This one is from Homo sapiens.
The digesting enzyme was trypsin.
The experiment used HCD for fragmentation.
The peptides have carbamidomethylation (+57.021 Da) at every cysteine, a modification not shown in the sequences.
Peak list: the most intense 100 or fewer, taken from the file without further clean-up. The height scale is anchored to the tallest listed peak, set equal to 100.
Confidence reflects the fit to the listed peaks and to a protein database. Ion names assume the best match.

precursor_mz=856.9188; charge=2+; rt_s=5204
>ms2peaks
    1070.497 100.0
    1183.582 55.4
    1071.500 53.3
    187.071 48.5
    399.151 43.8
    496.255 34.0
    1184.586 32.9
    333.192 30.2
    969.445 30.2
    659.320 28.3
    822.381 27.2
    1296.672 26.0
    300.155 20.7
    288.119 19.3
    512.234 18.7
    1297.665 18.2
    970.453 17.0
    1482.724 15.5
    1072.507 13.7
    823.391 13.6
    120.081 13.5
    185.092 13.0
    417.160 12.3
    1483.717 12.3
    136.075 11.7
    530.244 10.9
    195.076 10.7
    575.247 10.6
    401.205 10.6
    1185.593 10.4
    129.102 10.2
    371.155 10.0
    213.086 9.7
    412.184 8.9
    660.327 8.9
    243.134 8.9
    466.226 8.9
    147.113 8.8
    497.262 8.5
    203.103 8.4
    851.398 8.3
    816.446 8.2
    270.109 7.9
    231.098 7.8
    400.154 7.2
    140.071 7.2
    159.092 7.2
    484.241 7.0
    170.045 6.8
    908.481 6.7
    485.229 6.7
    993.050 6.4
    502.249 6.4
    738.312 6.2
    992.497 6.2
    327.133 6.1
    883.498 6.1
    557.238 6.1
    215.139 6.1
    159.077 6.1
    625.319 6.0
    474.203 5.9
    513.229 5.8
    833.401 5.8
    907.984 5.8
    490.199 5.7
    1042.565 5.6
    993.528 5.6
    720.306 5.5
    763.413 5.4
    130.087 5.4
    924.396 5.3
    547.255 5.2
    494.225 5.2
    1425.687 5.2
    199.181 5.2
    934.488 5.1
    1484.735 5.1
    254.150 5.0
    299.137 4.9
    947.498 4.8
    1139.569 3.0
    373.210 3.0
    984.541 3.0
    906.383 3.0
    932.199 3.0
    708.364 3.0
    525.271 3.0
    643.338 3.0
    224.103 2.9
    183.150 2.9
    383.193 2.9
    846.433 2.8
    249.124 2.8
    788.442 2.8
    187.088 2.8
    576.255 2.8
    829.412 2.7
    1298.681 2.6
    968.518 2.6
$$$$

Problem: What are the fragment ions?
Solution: y(1) at 147.113, y(2) at 333.192, y(3) at 496.255, y(4) at 659.320, y(5) at 822.381, y(6) at 969.445, y(6)^2 at 485.229, y(7) at 1070.497, y(8) at 1183.582, y(9) at 1296.672, y(11) at 1482.724, b(2) at 231.098, b(3) at 288.119, b(4) at 417.160, b(5) at 530.244, y(1)-H2O at 129.102, y(1)-NH3 at 130.087, b(2)-H2O at 213.086, b(3)-H2O at 270.109, b(4)-H2O at 399.151, b(5)-H2O at 512.234, b(6)-H2O at 625.319, a(2) at 203.103, a(5) at 502.249, int. TG at 159.077, int. GE at 187.071, int. IT at 215.139, int. EL at 243.134, int. TF at 249.124, int. YY-CO at 299.137, int. GEL at 300.155, int. YY at 327.133, int. TGEL at 401.205, int. TFY at 412.184, int. FYY at 474.203, int. YYY at 490.199, int. ITFY at 525.271, int. TFYY at 575.247, imm. F at 120.081, imm. Y at 136.075, imm. W at 159.092, b(4)-H2O iso1 at 400.154, y(3) iso1 at 497.262, int. TFYY iso1 at 576.255, y(4) iso1 at 660.327, y(5) iso1 at 823.391, y(6) iso1 at 970.453, y(7) iso1 at 1071.500, y(7) iso2 at 1072.507, y(8) iso1 at 1184.586, y(8) iso2 at 1185.593, y(9) iso1 at 1297.665, y(11) iso1 at 1483.717

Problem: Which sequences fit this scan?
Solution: ETGELITFYYYWK (prob. 99%)

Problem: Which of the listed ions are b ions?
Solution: b2, b3, b4 and b5.

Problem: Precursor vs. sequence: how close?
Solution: Using the theoretical m/z of 856.9140, one obtains an error of +5.6 ppm.

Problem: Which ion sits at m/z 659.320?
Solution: The m/z 659.320 peak is y(4), meaning the last 4 residues (YYWK), charge 1+.